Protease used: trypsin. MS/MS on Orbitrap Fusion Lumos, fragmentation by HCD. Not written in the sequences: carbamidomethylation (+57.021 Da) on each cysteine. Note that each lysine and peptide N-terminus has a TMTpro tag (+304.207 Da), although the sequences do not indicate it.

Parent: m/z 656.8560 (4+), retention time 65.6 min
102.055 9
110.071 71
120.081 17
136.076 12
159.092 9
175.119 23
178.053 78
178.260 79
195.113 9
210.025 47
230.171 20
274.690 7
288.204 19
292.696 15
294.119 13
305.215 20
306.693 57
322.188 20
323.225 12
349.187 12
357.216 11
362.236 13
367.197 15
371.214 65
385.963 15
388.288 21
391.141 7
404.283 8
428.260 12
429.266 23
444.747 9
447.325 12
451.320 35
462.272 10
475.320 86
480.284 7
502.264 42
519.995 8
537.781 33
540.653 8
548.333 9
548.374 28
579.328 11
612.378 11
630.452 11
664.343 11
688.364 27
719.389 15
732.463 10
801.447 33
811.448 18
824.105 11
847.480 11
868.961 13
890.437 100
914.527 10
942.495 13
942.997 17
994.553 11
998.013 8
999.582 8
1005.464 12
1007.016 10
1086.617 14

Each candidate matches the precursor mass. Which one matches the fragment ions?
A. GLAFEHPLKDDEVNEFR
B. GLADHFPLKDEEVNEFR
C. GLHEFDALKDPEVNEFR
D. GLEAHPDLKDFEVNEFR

C: GLHEFDALKDPEVNEFR. Counting the matched b and y ions gives 5 for A, 5 for B, 19 for C and 5 for D.

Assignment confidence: 99%
Fragment annotation: 102.055 imm. E; 110.071 imm. H; 120.081 imm. F; 175.119 y1; 305.215 cleaved tag; 306.693 b3++; 322.188 y2; 362.236 b1; 371.214 b4++; 444.747 b5++; 447.325 a2; 475.320 b2; 502.264 b6++; 537.781 b7++; 540.653 b9+++; 548.333 KD internal; 612.378 b3; 664.343 y5; 719.389 y9++; 732.463 DALK internal; 811.448 y11++; 868.961 y12++; 890.437 y7; 942.495 y13++; 942.997 y13++ isotope; 998.013 y14-H2O++; 1005.464 y8; 1007.016 y14++